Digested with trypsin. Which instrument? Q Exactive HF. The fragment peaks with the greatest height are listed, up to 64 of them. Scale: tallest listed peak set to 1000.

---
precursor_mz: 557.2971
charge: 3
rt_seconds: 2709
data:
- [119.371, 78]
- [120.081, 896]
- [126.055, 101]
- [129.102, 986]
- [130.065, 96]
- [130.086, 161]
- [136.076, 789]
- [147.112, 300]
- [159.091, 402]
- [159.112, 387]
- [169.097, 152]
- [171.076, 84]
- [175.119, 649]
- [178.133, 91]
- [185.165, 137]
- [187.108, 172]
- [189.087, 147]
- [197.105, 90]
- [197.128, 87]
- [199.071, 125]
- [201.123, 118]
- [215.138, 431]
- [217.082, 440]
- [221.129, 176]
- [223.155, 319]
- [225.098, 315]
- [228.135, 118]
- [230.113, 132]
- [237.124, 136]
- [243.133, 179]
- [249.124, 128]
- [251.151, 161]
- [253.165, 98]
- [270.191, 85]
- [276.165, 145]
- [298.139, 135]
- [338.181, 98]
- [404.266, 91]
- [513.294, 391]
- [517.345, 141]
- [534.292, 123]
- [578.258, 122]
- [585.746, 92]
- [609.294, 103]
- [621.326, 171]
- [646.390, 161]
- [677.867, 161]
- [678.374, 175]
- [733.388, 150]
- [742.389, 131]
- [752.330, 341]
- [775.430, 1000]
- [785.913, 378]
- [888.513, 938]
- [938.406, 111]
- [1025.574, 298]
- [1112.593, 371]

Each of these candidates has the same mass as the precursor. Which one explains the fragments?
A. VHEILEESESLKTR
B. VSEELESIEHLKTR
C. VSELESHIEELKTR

Option C: VSELESHIEELKTR. Looking at matched b and y ions, we get 5 for A, 9 for B and 15 for C.

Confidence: 99%
Fragment assignments:
a2	159.112
b2-H2O	169.097
y1	175.119
b2	187.108
internal-SE-CO	189.087
internal-SH-CO	197.105
internal-SE-H2O	199.071
internal-EL-CO	215.138
internal-SE	217.082
internal-HI-CO	223.155
internal-SH	225.098
internal-EL	243.133
internal-HI	251.151
y2	276.165
b3-H2O	298.139
internal-SHI	338.181
y3	404.266
y8^2+	513.294
y4	517.345
y10^2+	621.326
y5	646.390
y11^2+	677.867
y11^2+ 13C	678.374
y12-H2O^2+	733.388
y12^2+	742.389
y6	775.430
y13^2+	785.913
y7	888.513
y8	1025.574
y9	1112.593